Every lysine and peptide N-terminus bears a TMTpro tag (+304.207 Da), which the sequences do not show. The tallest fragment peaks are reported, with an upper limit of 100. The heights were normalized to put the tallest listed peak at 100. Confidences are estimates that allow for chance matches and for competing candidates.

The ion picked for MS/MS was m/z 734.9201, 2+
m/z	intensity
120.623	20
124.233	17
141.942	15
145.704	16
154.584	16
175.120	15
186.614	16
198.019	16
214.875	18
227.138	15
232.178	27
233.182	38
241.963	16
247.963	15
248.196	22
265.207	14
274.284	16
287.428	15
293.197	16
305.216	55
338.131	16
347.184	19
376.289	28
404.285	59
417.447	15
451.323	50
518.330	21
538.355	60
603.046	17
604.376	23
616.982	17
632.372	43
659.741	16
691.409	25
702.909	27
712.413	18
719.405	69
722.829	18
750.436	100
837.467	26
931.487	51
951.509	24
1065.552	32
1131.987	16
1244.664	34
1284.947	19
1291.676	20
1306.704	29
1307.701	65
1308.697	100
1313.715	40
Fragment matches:
451.32 → y1
538.36 → y2
750.44 → y4
837.47 → y5
951.51 → y6
1065.55 → y7
404.29 → b1
518.33 → b2
632.37 → b3
719.41 → b4
931.49 → b6
376.29 → a1
604.38 → a3
691.41 → a4
305.22 → cleaved tag
Sequences that fit:
* VNNSPDSK - firm
Mods: only the fixed ones; Calculated mass: 1467.8179 Da; Bonds covered: 6 of 7; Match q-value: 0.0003; Protein match: Intraflagellar transport protein 140 homolog (Ift140, E9PY46); Protein positions: 591-598; Order not shown by the fragments: P5-D6

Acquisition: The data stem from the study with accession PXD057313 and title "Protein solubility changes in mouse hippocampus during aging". The sample originates from Mus musculus. Sample conditions: run type: fraction series; material: hippocampus; fraction: 40. Digestion protease: trypsin. Acquisition details: instrument Orbitrap Exploris 480, fragmentation HCD.